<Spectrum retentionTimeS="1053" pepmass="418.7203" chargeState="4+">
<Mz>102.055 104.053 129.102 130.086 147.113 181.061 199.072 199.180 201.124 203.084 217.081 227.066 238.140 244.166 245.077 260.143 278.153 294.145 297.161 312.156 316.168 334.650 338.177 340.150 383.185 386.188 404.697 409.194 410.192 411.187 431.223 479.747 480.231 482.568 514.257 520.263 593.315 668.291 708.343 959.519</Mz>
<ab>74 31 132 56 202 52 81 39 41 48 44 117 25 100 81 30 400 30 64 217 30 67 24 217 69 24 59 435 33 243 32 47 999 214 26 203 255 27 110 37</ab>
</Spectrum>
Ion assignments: 130.086 y3^3+ | 238.140 y4^2+ | 338.177 y6^2+ | 431.223 y7^2+ | 479.747 y8^2+ | 482.568 y12^3+ | 520.263 y13^3+ | 294.145 y5-NH3^2+ | 199.180 a2 | 102.055 E immonium
Putative IDs:
1. LLSRDEPWAESGRR (good)
Chemical formula: C71H114N24O23
Calculated monoisotopic mass: 1670.8489 Da
Mass error: +1.9 ppm
Matched intensity: 15%
Measured neutral mass: 1670.852 Da
Order not fixed by the main ion series: S3-E6, A9-E10, G12-R14
Apparently also in the isolation window: EDIAMMK [z=2] - 147.113 y1 | 245.077 b2 | 278.153 y2 | 409.194 y3 | 480.231 y4 | 593.315 y5 | 708.343 y6

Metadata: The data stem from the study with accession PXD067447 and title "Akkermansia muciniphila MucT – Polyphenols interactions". organism=Akkermansia muciniphila ATCC BAA-835. Sample details: strain: MucT (ATCC BAA-835); material: cells; medium: basal medium; treatment: vehicle control; time: 12 h. Proteolysis: trypsin. Instrument: Orbitrap Exploris 480, HCD.